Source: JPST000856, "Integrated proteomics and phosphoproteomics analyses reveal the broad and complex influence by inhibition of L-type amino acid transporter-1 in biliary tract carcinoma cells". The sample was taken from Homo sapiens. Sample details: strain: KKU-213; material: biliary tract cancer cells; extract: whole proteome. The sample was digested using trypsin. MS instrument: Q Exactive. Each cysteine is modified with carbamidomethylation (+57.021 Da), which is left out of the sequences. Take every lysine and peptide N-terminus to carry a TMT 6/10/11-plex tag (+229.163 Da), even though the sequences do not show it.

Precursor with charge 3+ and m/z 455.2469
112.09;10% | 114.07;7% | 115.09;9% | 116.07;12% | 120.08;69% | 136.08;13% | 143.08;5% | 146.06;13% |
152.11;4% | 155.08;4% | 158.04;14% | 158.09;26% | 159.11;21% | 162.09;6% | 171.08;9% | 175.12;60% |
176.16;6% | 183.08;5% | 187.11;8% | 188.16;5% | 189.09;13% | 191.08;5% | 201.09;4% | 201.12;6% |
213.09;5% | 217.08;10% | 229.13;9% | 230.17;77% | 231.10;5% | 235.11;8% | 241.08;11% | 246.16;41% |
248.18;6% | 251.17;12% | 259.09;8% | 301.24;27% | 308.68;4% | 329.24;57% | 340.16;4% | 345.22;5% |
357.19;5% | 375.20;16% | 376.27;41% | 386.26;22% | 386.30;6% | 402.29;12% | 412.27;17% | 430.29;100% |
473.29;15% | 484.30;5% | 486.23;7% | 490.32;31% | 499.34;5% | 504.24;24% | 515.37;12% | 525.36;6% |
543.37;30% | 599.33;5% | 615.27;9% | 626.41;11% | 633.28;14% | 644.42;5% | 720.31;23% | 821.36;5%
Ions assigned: 430.29 -> b(2)+, 230.17 -> cleaved tag, 175.12 -> y(1)+, 329.24 -> b(1)+, 246.16 -> y(2)+, 543.37 -> b(3)+, 301.24 -> a(1)+, 158.09 -> y(1)-NH3+, 504.24 -> y(4)+, 720.31 -> y(6)+, 412.27 -> b(2)-H2O+, 375.20 -> y(3)+, 633.28 -> y(5)+, 189.09 -> internal TS, 402.29 -> a(2)+, 515.37 -> a(3)+, 626.41 -> b(4)-H2O+, 241.08 -> internal EE-H2O, 112.09 -> imm(R-NH3), 217.08 -> internal SE, 615.27 -> y(5)-H2O+, 229.13 -> y(2)-NH3+, 171.08 -> internal TS-H2O, 259.09 -> internal EE, 486.23 -> y(4)-H2O+, 525.36 -> b(3)-H2O+, 231.10 -> internal EE-CO, 183.08 -> internal EA-H2O, 357.19 -> y(3)-H2O+, 644.42 -> b(4)+, 821.36 -> y(7)+, 201.09 -> internal EA
Peptide call: VTLTSEEEAR
Probability: 99%
PTMs: only the fixed ones | Calculated monoisotopic mass: 1362.7194 Da | Bond coverage: 9 of 9 | Protein match: L-lactate dehydrogenase A chain (LDHA, P00338)